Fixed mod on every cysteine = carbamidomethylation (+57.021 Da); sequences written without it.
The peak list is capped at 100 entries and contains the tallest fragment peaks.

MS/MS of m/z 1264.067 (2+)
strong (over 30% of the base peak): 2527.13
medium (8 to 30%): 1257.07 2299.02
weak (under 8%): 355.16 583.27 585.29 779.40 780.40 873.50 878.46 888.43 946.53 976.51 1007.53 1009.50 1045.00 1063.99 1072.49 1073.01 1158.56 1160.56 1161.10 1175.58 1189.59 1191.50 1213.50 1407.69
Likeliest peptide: VEPQEPVVEPATENQESENNCK (0.60) / other (0.40)
Observed mass: 2526.119 Da
Ion assignments: b5+ at 583.27, b7+ at 779.40, b8+ at 878.46, b11-NH3+ at 1158.56, b11+ at 1175.58, y20+ at 2299.02, prec+ at 2527.13

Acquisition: The biological material was derived from Mus musculus. Conditions of this sample: material: bone marrow myeloma cells; treatment: immunoprecipitation with anti-YBX1 antibody; extract: YBX1 immunoprecipitate, in-gel trypsin digest. Digestion protease: trypsin. Acquired on Q Exactive HF with CID.